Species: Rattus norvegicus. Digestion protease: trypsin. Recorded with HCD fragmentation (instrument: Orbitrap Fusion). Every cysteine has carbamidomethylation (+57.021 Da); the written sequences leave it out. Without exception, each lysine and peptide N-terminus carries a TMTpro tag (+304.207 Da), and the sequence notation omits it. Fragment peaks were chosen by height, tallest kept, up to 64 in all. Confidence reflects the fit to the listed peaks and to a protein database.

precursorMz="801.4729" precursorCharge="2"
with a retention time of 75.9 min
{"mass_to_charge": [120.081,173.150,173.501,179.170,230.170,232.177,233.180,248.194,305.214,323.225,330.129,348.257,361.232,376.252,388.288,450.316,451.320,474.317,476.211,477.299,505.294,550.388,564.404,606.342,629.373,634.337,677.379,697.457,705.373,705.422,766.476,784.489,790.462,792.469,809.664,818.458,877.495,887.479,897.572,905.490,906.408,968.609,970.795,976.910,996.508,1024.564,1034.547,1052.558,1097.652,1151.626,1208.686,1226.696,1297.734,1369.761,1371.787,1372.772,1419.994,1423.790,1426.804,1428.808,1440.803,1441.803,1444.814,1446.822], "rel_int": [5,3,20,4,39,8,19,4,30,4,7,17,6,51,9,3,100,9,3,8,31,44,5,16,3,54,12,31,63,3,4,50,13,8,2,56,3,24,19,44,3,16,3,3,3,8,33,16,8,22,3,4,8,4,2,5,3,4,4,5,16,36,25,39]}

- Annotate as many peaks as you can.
  451.320 y1 +K; 550.388 y2 +V; 697.457 y3 +F; 784.489 y4 +S; 897.572 y5 +L; 968.609 y6 +A; 1097.652 y7 +E; 1226.696 y8 +E; 376.252 b1 +A; 505.294 b2 +E; 634.337 b3 +E; 705.373 b4 +A; 818.458 b5 +L; 905.490 b6 +S; 1052.558 b7 +F; 1151.626 b8 +V; 766.476 y4-H2O; 1208.686 y8-H2O; 887.479 b6-H2O; 1034.547 b7-H2O; 348.257 a1; 477.299 a2; 606.342 a3; 677.379 a4; 790.462 a5; 877.495 a6; 1024.564 a7; 792.469 p-H2O²⁺; 330.129 internal-EEA; 120.081 F immonium; 305.214 cleaved tag

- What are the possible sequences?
  AEEALSFVK
Estimated confidence: secure
Competing matches: nothing close

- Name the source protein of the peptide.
  FUN14 domain-containing protein 2 (Fundc2, D3ZAQ0), residues 219 to 227.

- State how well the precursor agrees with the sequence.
  Calculated m/z 801.4734 implies an error of -0.6 ppm.

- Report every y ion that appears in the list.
  y1, y2, y3, y4, y5, y6, y7 and y8.

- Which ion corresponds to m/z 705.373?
  The peak at m/z 705.373 is assigned to b4, which represents the first 4 residues (AEEA), charge 1+.